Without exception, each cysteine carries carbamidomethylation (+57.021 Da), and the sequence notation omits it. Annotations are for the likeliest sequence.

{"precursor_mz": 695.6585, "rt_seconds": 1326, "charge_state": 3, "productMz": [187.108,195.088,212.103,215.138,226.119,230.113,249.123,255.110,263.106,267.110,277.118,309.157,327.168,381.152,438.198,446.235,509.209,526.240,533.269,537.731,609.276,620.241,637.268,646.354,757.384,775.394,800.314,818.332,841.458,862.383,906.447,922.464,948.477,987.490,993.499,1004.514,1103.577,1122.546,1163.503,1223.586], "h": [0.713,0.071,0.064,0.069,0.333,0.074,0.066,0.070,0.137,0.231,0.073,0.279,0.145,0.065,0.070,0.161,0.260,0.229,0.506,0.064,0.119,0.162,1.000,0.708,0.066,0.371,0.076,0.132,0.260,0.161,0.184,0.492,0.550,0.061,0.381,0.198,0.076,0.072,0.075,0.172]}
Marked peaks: internal QT-H2O 212.10; internal QP 226.12; internal QT 230.11; internal FE-CO 249.12; b4^2 255.11; b2 267.11; internal FE 277.12; internal PQT-H2O 309.16; internal PQT 327.17; b3 381.15; y4 446.24; b4 509.21; y5 533.27; b9-H2O^2 537.73; a5 609.28; b5-NH3 620.24; b5 637.27; y6 646.35; y7-H2O 757.38; y7 775.39; b7 862.38; y8 922.46; y9 993.50; y10 1122.55; b10 1163.50; y11 1223.59
Interpretation: HENQQPQTEAFELSAAER, probability 0.99
Precursor mass error: -1.1 ppm; Bond coverage: 12 of 17; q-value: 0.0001; Neutral mass: 2083.954 Da; Order not shown by the fragments: H1-E2, P6-Q7, A15-R18

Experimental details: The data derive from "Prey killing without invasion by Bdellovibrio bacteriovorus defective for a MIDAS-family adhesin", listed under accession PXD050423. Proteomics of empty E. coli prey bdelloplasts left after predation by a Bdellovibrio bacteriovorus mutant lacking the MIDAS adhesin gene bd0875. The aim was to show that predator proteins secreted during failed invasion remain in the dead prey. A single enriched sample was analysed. The digesting enzyme was trypsin. Setup: Q Exactive, HCD.